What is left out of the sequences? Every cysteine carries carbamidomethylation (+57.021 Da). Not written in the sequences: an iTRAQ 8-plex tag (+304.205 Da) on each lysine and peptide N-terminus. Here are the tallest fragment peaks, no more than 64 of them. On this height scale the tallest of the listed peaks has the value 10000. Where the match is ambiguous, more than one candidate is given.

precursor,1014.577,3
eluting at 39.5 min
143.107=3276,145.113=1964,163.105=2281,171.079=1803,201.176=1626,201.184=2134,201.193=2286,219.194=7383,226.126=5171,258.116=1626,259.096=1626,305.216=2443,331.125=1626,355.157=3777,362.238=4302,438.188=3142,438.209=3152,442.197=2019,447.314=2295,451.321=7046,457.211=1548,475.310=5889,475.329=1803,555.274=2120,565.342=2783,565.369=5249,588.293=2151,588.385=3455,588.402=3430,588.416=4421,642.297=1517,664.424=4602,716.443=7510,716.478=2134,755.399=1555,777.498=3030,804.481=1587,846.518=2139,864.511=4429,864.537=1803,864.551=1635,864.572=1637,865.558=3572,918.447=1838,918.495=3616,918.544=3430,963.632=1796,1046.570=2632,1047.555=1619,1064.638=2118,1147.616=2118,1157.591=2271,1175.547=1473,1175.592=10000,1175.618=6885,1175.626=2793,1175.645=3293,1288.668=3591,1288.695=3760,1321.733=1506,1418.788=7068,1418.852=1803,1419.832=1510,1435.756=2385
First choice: GLLQSDQELFSTPGAETVSIVNK, probability 0.99
Neutral mass: 3040.709 Da; Order taken from the database: Q4-Q7, S11-T12, G14-E16
Marked peaks: 331.125 internal QSD | 355.157 internal PGAE | 362.238 b_1 | 447.314 a_2 | 451.321 y_1 | 475.310 b_2 | 555.274 internal PGAETV | 565.369 y_2 | 588.402 b_3 | 664.424 y_3 | 777.498 y_4 | 846.518 y_5-H2O | 864.551 y_5 | 963.632 y_6 | 1046.570 b_7 | 1064.638 y_7 | 1147.616 a_8 | 1157.591 b_8-H2O | 1175.618 b_8 | 1288.695 b_9 | 1321.733 y_10 | 1418.788 y_11 | 1435.756 b_10

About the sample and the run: This one is from Arachis hypogaea. Sample details: run type: fraction series; material: shell; extract: high-pH reversed-phase peptide fraction; itraq channels: mixed treatment conditions. The protease used was trypsin. The instrument in this experiment was TripleTOF 5600.